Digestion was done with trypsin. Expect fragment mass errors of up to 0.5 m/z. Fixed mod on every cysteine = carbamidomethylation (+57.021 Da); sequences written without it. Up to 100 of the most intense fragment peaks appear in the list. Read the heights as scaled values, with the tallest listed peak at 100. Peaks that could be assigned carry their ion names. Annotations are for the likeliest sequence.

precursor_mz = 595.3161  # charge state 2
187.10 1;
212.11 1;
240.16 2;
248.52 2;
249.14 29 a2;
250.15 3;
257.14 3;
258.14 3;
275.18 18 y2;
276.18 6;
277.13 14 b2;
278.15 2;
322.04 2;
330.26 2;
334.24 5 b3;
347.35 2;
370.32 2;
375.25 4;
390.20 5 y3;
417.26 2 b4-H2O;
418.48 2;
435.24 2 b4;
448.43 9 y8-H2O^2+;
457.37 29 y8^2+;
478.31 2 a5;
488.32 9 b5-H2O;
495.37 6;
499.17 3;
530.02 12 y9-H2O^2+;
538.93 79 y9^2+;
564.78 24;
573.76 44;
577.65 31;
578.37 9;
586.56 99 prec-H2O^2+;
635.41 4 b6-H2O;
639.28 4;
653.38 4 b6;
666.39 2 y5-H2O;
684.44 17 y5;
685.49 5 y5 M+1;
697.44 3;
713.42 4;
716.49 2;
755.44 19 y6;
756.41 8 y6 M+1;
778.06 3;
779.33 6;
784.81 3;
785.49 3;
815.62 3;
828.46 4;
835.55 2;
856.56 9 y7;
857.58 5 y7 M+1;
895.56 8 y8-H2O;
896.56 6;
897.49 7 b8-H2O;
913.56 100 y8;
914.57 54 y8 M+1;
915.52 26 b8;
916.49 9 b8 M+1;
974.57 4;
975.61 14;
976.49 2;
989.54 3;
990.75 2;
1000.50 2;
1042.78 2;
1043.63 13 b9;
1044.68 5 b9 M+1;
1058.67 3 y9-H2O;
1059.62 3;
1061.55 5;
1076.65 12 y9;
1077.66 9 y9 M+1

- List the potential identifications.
  IYGTAFFDKK (almost certain, 99%)

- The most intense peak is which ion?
  At m/z 913.56 the ion is y8, which denotes the last 8 residues (GTAFFDKK), charge 1+.

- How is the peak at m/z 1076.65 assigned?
  At m/z 1076.65 the ion is y9, which denotes the last 9 residues (YGTAFFDKK), charge 1+.